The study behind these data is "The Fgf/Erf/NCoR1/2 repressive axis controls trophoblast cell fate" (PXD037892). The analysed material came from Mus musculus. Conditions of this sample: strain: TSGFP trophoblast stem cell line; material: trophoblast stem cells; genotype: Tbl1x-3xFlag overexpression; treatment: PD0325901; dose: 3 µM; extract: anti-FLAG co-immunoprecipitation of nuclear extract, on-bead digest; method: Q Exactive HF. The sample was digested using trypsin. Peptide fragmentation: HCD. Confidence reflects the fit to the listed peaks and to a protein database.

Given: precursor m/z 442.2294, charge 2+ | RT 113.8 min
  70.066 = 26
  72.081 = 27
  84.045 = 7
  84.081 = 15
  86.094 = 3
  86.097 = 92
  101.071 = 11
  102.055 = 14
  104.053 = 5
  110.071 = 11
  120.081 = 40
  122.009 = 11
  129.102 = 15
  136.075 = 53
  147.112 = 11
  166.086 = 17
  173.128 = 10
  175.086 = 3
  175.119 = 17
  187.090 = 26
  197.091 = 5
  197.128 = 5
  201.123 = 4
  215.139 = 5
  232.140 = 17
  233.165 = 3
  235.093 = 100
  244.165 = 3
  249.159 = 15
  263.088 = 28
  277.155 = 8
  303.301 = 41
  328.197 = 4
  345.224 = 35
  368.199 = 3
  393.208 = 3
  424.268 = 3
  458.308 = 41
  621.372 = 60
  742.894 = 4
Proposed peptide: C[Methylthio]LYLIGR
Confidence in the match: 0.98
Modifications: methylthio (MMTS) blocking on C1
Theoretical neutral mass: 882.4456 Da
Mass error: -1.5 ppm
Organism: Mus musculus
Neutral mass: 882.444 Da
Interpreted peaks:
175.119 → y1
232.140 → y2
345.224 → y3
458.308 → y4
621.372 → y5
263.088 → b2
328.197 → y3-NH3
122.009 → a1
235.093 → a2
249.159 → internal LY-CO
277.155 → internal LY
86.097 → immonium L/I
136.075 → immonium Y